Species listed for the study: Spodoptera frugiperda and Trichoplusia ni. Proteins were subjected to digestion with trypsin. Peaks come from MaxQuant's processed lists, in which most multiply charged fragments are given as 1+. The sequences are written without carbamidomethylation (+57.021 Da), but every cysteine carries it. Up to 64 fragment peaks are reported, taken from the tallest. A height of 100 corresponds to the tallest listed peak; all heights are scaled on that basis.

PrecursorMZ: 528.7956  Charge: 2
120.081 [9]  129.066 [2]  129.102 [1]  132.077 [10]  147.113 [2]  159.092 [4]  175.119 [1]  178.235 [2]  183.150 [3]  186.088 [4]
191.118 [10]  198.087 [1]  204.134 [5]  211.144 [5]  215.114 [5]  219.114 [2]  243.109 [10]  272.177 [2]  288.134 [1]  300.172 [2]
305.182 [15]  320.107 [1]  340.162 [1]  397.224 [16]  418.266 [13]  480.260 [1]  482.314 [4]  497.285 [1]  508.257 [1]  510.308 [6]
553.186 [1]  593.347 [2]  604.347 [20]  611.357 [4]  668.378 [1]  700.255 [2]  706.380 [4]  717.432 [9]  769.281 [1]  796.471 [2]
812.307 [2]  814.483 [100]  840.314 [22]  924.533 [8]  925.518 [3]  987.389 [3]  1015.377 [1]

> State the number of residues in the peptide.
10 amino acid residues.

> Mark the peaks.
147.113 -> y1 | 204.134 -> y2 | 305.182 -> y3 | 418.266 -> y4 | 604.347 -> y5 | 717.432 -> y6 | 814.483 -> y7 | 243.109 -> b3 | 340.162 -> b4 | 129.102 -> y1-H2O | 796.471 -> y7-H2O | 924.533 -> y8-H2O | 925.518 -> y8-NH3 | 215.114 -> a3 | 183.150 -> int PL-CO | 186.088 -> int GQ | 211.144 -> int PL | 272.177 -> int LW-CO | 300.172 -> int LW | 397.224 -> int PLW | 510.308 -> int PLWI | 611.357 -> int PLWIT | 668.378 -> int PLWITG | 159.092 -> W immonium

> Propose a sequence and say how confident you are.
GGQPLWITGK 99%